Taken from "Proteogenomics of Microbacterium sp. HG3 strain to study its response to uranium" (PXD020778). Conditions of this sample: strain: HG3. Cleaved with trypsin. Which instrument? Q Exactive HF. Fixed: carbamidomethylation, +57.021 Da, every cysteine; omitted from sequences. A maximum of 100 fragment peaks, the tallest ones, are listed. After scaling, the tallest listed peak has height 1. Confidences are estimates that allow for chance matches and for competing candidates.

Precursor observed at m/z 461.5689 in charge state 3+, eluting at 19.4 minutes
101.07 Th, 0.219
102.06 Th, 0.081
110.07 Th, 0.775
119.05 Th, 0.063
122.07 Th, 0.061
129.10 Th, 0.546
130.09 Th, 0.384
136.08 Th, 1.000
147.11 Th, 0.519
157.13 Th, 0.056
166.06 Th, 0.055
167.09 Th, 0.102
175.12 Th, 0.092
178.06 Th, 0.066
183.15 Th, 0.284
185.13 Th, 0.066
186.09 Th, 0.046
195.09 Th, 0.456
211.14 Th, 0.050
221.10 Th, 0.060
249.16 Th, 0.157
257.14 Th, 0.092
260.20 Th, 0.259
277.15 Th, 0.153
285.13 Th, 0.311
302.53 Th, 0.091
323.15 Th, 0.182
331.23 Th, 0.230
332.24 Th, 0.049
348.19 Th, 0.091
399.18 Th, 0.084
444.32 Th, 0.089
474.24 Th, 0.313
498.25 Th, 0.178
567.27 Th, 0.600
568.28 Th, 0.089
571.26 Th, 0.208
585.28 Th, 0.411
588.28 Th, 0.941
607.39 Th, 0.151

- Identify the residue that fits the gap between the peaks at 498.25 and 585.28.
  A gap of 87.03 fits serine (S), residue mass 87.03.

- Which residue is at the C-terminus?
  Arginine, i.e. R.

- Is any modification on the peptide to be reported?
  No.

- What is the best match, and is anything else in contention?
  1. HFGGVSPINGQNR [very strong, 99%]

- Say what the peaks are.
  y1: 175.12
y4: 474.24
y5: 588.28
b2: 285.13
b4: 399.18
b5: 498.25
b6: 585.28
y5-NH3: 571.26
b6-H2O: 567.27
a2: 257.14
int(PI-CO): 183.15
int(PI): 211.14
Imm-Q: 101.07
Imm-H: 110.07

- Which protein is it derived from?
  Coproporphyrin III ferrochelatase (cpfC, A0AAJ6AQV1, Microbacterium maritypicum), residues 73 to 85; the same sequence is also encoded elsewhere (other genes: 2).

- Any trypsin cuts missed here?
  Zero missed sites.